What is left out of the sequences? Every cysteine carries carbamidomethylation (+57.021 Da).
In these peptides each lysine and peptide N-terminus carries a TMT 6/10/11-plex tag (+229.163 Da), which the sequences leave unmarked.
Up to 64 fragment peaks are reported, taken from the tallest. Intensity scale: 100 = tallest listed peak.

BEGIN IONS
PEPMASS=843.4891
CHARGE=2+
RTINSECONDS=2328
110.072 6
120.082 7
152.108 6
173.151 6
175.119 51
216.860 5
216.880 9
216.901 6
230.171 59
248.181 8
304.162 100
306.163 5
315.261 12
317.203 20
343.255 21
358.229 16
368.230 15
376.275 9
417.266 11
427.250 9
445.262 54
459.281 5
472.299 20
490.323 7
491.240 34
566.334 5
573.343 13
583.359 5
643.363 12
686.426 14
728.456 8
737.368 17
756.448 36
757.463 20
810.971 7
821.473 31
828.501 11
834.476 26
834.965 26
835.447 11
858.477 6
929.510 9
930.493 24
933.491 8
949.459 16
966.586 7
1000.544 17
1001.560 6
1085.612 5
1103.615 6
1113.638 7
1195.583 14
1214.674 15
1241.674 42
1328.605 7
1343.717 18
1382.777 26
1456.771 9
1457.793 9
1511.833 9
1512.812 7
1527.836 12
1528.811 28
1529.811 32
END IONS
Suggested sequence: IETIAASSTPTPIR - almost certain
Modified residues: only the fixed ones | Calculated mass: 1684.9562 Da | Precursor mass error: +4.4 ppm | Intensity explained: 36% | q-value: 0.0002 | Measured neutral mass: 1684.964 Da | Order not fixed by the main ion series: S7-T9, P10-I13
Matched peaks: cleaved tag = 230.17, y1 = 175.12, precursor-H2O^2 = 834.48, precursor-NH3^2 = 834.97, b1 = 343.26, b5 = 757.46, b2 = 472.30, y13 = 1343.72, y10 = 1000.54, y3-NH3 = 368.23, y12 = 1214.67, b4 = 686.43, b3 = 573.34, a1 = 315.26, b6 = 828.50, y9 = 929.51, b13 = 1511.83, y11 = 1113.64, y8 = 858.48, b9 = 1103.62, y5-NH3 = 566.33, y5 = 583.36, b9-H2O = 1085.61

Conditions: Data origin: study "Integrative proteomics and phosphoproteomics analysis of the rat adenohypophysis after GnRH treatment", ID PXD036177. Organism: Rattus norvegicus. Recorded for this sample: material: adenohypophysis; multiplexed conditions: negative control and GnRH (gonadorelin) treated. The protease here was trypsin. Fragmentation by HCD; spectra measured on Q Exactive HF.